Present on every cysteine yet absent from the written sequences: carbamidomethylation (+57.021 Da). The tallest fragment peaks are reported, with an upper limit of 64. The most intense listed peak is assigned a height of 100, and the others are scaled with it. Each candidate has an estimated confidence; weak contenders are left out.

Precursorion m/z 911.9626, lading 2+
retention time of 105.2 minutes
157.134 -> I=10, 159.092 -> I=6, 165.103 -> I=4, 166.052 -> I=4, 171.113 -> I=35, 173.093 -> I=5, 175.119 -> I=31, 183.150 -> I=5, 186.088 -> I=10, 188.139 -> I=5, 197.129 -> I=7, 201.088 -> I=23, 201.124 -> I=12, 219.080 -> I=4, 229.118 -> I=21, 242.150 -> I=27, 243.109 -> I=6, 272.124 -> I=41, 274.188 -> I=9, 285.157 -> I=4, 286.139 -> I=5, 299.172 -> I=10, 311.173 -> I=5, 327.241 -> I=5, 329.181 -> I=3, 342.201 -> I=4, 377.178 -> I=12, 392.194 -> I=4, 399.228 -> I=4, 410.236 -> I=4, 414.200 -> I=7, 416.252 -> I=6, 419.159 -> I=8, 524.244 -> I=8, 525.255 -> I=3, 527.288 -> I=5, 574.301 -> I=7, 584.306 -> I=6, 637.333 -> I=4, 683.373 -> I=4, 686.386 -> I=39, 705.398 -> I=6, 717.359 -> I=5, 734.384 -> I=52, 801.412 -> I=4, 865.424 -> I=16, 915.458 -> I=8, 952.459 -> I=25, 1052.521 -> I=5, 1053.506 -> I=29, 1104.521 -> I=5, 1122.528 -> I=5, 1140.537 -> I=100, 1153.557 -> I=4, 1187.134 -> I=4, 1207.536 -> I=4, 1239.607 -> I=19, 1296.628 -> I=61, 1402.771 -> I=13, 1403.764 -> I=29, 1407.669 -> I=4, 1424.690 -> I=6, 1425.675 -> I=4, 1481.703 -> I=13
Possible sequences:
#1 LDLGQGVSTSMPLFSDR | strong
PTMs: none | Chemical formula: C78H127N21O27S | Precursor mass error: +9.6 ppm | Cleavages seen: 14 of 16 | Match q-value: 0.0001 | Source protein: ATP-citrate synthase (A0A8R2R5N8) | Position in protein: 469-485 | Protein's organism: Bombyx mori | Neutral mass: 1821.911 Da
Ions assigned:
175.119: y1 +R
377.178: y3 +SD
524.244: y4 +F
637.333: y5 +L
734.384: y6 +P
865.424: y7 +M
952.459: y8 +S
1053.506: y9 +T
1140.537: y10 +S
1239.607: y11 +V
1296.628: y12 +G
1424.690: y13 +Q
1481.703: y14 +G
229.118: b2 +LD
342.201: b3 +L
399.228: b4 +G
527.288: b5 +Q
584.306: b6 +G
683.373: b7 +V
717.359: y6-NH3
1122.528: y10-H2O
1407.669: y13-NH3
201.124: a2
171.113: internal LG
186.088: internal GQ
219.080: internal SM
243.109: internal GQG
285.157: internal QGV
286.139: internal DLG
299.172: internal LGQ
414.200: internal DLGQ

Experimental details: In terms of species, the sample is from Bombyx mori. Experimental condition: material: whole animal; time: egg, freshly laid (white); stage: egg. Digestion protease: trypsin. Instrument: Orbitrap Exploris 480, HCD.